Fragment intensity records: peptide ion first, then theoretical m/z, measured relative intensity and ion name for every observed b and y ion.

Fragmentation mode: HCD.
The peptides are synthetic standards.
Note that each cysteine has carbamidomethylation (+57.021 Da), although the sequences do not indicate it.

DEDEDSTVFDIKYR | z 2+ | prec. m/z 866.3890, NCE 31
mass=1487.701; rel_int=130; annotation=y(12)
mass=1372.674; rel_int=116; annotation=y(11)
mass=1243.632; rel_int=454; annotation=y(10)
mass=1153.417; rel_int=12; annotation=b(10)
mass=1128.605; rel_int=516; annotation=y(9)
mass=1041.573; rel_int=397; annotation=y(8)
mass=1038.390; rel_int=14; annotation=b(9)
mass=940.525; rel_int=558; annotation=y(7)
mass=891.321; rel_int=43; annotation=b(8)
mass=841.457; rel_int=1000; annotation=y(6)
mass=808.876; rel_int=68; annotation=y(13)^2+
mass=792.253; rel_int=52; annotation=b(7)
mass=744.354; rel_int=198; annotation=y(12)^2+
mass=694.388; rel_int=361; annotation=y(5)
mass=691.205; rel_int=74; annotation=b(6)
mass=686.841; rel_int=123; annotation=y(11)^2+
mass=622.320; rel_int=81; annotation=y(10)^2+
mass=604.173; rel_int=218; annotation=b(5)
mass=579.361; rel_int=484; annotation=y(4)
mass=564.806; rel_int=107; annotation=y(9)^2+
mass=521.290; rel_int=29; annotation=y(8)^2+
mass=489.146; rel_int=147; annotation=b(4)
mass=470.766; rel_int=31; annotation=y(7)^2+
mass=466.277; rel_int=337; annotation=y(3)
mass=360.104; rel_int=663; annotation=b(3)
mass=338.182; rel_int=249; annotation=y(2)
mass=245.077; rel_int=613; annotation=b(2)
mass=175.119; rel_int=141; annotation=y(1)

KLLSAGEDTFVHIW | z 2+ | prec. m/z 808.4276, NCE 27
mass=1487.753; rel_int=16; annotation=y(13)
mass=1374.669; rel_int=49; annotation=y(12)
mass=1298.674; rel_int=40; annotation=b(12)
mass=1261.585; rel_int=75; annotation=y(11)
mass=1174.553; rel_int=43; annotation=y(10)
mass=1161.615; rel_int=256; annotation=b(11)
mass=1103.516; rel_int=72; annotation=y(9)
mass=1062.547; rel_int=56; annotation=b(10)
mass=1046.494; rel_int=12; annotation=y(8)
mass=917.452; rel_int=28; annotation=y(7)
mass=915.478; rel_int=21; annotation=b(9)
mass=814.430; rel_int=47; annotation=b(8)
mass=802.425; rel_int=37; annotation=y(6)
mass=706.383; rel_int=488; annotation=b(13)^2+
mass=701.377; rel_int=15; annotation=y(5)
mass=699.404; rel_int=29; annotation=b(7)
mass=649.841; rel_int=1000; annotation=b(12)^2+
mass=570.361; rel_int=12; annotation=b(6)
mass=554.309; rel_int=24; annotation=y(4)
mass=513.340; rel_int=65; annotation=b(5)
mass=455.240; rel_int=184; annotation=y(3)
mass=442.302; rel_int=32; annotation=b(4)
mass=355.270; rel_int=87; annotation=b(3)
mass=318.181; rel_int=108; annotation=y(2)
mass=242.186; rel_int=51; annotation=b(2)
mass=205.097; rel_int=64; annotation=y(1)

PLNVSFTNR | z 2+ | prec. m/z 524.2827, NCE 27
mass=950.505; rel_int=216; annotation=y(8)
mass=873.446; rel_int=3; annotation=b(8)
mass=837.421; rel_int=1000; annotation=y(7)
mass=759.404; rel_int=3; annotation=b(7)
mass=723.378; rel_int=256; annotation=y(6)
mass=658.356; rel_int=5; annotation=b(6)
mass=624.310; rel_int=643; annotation=y(5)
mass=537.278; rel_int=145; annotation=y(4)
mass=511.287; rel_int=37; annotation=b(5)
mass=475.756; rel_int=18; annotation=y(8)^2+
mass=424.255; rel_int=153; annotation=b(4)
mass=419.214; rel_int=10; annotation=y(7)^2+
mass=390.210; rel_int=52; annotation=y(3)
mass=325.187; rel_int=373; annotation=b(3)
mass=289.162; rel_int=16; annotation=y(2)
mass=211.144; rel_int=385; annotation=b(2)
mass=175.119; rel_int=20; annotation=y(1)

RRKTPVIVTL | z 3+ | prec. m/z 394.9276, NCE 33
mass=950.626; rel_int=6; annotation=b(8)
mass=851.557; rel_int=53; annotation=b(7)
mass=738.473; rel_int=81; annotation=b(6)
mass=639.405; rel_int=11; annotation=b(5)
mass=526.340; rel_int=116; annotation=b(9)^2+
mass=475.817; rel_int=501; annotation=b(8)^2+
mass=445.302; rel_int=15; annotation=y(4)
mass=441.304; rel_int=10; annotation=b(3)
mass=426.282; rel_int=1000; annotation=b(7)^2+
mass=369.740; rel_int=512; annotation=b(6)^2+
mass=320.206; rel_int=19; annotation=b(5)^2+
mass=313.210; rel_int=13; annotation=b(2)
mass=233.150; rel_int=256; annotation=y(2)
mass=221.156; rel_int=4; annotation=b(3)^2+
mass=132.102; rel_int=316; annotation=y(1)

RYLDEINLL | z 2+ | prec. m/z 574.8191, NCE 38
mass=1017.536; rel_int=25; annotation=b(8)
mass=904.452; rel_int=764; annotation=b(7)
mass=790.409; rel_int=294; annotation=b(6)
mass=677.325; rel_int=1000; annotation=b(5)
mass=548.283; rel_int=513; annotation=b(4)
mass=509.272; rel_int=22; annotation=b(8)^2+
mass=433.256; rel_int=76; annotation=b(3)
mass=339.166; rel_int=13; annotation=b(5)^2+
mass=320.172; rel_int=40; annotation=b(2)
mass=274.645; rel_int=7; annotation=b(4)^2+
mass=245.186; rel_int=112; annotation=y(2)
mass=132.102; rel_int=88; annotation=y(1)

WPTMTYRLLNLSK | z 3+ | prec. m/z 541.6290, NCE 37
mass=1339.740; rel_int=120; annotation=y(11)
mass=1238.693; rel_int=156; annotation=y(10)
mass=1107.652; rel_int=408; annotation=y(9)
mass=1006.604; rel_int=143; annotation=y(8)
mass=718.900; rel_int=902; annotation=y(12)^2+
mass=687.440; rel_int=220; annotation=y(6)
mass=670.374; rel_int=552; annotation=y(11)^2+
mass=619.850; rel_int=304; annotation=y(10)^2+
mass=574.356; rel_int=115; annotation=y(5)
mass=461.272; rel_int=131; annotation=y(4)
mass=347.229; rel_int=129; annotation=y(3)
mass=234.145; rel_int=1000; annotation=y(2)
mass=147.113; rel_int=770; annotation=y(1)

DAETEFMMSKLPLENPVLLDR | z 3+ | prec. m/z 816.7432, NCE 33
mass=1283.565; rel_int=94; annotation=b(11)
mass=1278.742; rel_int=170; annotation=y(11)
mass=1165.658; rel_int=1000; annotation=y(10)
mass=1068.605; rel_int=106; annotation=y(9)
mass=1067.058; rel_int=116; annotation=y(18)^2+
mass=955.521; rel_int=221; annotation=y(8)
mass=826.478; rel_int=280; annotation=y(7)
mass=712.435; rel_int=491; annotation=y(6)
mass=703.922; rel_int=74; annotation=y(12)^2+
mass=693.273; rel_int=62; annotation=b(6)
mass=583.332; rel_int=197; annotation=y(10)^2+
mass=516.314; rel_int=115; annotation=y(4)
mass=417.162; rel_int=83; annotation=b(4)
mass=316.114; rel_int=136; annotation=b(3)
mass=187.071; rel_int=263; annotation=b(2)
mass=175.119; rel_int=262; annotation=y(1)